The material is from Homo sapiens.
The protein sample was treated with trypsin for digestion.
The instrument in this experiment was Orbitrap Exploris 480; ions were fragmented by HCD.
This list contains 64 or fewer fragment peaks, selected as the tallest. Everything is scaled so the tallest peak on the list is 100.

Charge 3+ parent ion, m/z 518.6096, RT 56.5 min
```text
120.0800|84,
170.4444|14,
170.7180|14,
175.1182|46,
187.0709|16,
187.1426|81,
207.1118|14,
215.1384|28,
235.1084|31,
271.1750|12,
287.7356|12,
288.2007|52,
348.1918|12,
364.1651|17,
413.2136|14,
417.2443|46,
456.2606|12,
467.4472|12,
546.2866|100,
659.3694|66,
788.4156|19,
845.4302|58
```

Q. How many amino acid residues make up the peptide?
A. The peptide is 13 residues long.

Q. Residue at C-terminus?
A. Arginine (R)

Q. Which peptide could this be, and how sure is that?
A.
  TLFSFLGEIEELR (confidence 0.99)

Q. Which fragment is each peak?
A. 175.12 is y(1); 288.20 is y(2); 417.24 is y(3); 546.29 is y(4); 659.37 is y(5); 788.42 is y(6); 845.43 is y(7); 215.14 is b(2); 271.18 is y(2)-NH3; 187.14 is a(2); 187.07 is GE internal; 207.11 is FS-CO internal; 235.11 is FS internal; 348.19 is LFS internal; 120.08 is immonium F